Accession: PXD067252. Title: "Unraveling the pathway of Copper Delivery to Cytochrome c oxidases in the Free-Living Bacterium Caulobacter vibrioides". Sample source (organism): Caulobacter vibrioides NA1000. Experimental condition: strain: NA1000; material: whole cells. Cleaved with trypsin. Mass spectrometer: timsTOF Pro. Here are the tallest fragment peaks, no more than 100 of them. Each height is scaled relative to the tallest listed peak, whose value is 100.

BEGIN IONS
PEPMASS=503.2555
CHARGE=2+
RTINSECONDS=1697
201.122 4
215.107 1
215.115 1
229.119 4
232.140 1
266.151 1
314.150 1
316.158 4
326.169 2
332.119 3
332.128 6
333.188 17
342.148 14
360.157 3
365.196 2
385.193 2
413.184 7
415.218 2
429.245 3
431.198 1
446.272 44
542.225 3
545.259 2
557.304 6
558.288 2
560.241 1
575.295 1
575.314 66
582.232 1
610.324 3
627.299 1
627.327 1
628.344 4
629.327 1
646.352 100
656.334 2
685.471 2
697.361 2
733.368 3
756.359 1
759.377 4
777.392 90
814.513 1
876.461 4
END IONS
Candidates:
1) EVMAELTGR: firm
Molecular formula: C41H72N12O15S
Monoisotopic mass: 1004.4961 Da
Precursor error: +0.4 ppm
Intensity explained: 93%
Bonds covered: 7 of 8
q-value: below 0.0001
From protein: Pyruvate dehydrogenase E1 component subunit alpha (pdhA, A0A0H3C8U6)
Location: 100-108
Observed mass: 1004.496 Da
What each peak is: y2 = 232.140 | y3 = 333.188 | y4 = 446.272 | y5 = 575.314 | y6 = 646.352 | y7 = 777.392 | y8 = 876.461 | b2 = 229.119 | b3 = 360.157 | b4 = 431.198 | b5 = 560.241 | y2-NH3 = 215.115 | y3-NH3 = 316.158 | y4-NH3 = 429.245 | y5-H2O = 557.304 | y5-NH3 = 558.288 | y6-H2O = 628.344 | y6-NH3 = 629.327 | y7-H2O = 759.377 | b3-H2O = 342.148 | b4-H2O = 413.184 | b5-H2O = 542.225 | b7-H2O = 756.359 | a2 = 201.122 | int(MAE) = 332.128 | int(AELT) = 415.218